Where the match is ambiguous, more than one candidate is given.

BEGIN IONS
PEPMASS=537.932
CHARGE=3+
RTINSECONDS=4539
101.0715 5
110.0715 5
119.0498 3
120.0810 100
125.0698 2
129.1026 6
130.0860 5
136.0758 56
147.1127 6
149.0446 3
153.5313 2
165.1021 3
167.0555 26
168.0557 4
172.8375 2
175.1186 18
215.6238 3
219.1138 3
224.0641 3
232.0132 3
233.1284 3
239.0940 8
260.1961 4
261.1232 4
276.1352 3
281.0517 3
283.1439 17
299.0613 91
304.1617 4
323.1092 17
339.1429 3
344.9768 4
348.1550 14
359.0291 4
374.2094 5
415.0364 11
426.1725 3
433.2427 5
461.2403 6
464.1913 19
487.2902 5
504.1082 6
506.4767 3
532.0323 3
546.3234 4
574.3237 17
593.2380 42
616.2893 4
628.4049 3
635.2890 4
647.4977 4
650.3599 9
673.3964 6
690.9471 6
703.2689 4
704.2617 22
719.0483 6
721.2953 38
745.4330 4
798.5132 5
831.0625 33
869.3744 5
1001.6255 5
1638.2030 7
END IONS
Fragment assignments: 101.0715 is imm(Q); 120.0810 is imm(F); 136.0758 is imm(Y); 175.1186 is y1; 219.1138 is AF internal; 233.1284 is PY-CO internal; 261.1232 is PY internal; 276.1352 is FQ internal; 304.1617 is y2; 348.1550 is b3; 374.2094 is PYI internal; 426.1725 is y6-NH3++; 433.2427 is a4; 461.2403 is b4; 464.1913 is y3; 487.2902 is PYII internal; 574.3237 is b5; 593.2380 is y4; 673.3964 is b6; 704.2617 is y5-NH3; 721.2953 is y5
Peptide call: SPYIIVAFQEC[Carbamidomethyl]ER
Estimated probability: 95%
Could also be: none in contention
Matched intensity: 52%; Cleavages seen: 9 of 12; Neutral mass: 1610.774 Da; Order taken from the database: S1-Y3, A7-F8

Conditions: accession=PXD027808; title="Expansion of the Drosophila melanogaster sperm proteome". The biological material was derived from Drosophila melanogaster. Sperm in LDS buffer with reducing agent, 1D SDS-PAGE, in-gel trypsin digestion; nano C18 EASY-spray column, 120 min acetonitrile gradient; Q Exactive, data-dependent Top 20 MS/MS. The sample: strain: w1118; material: sperm from seminal vesicles; time: 7 days old; medium: cornmeal medium. Digestion was done with trypsin. Measured on Q Exactive.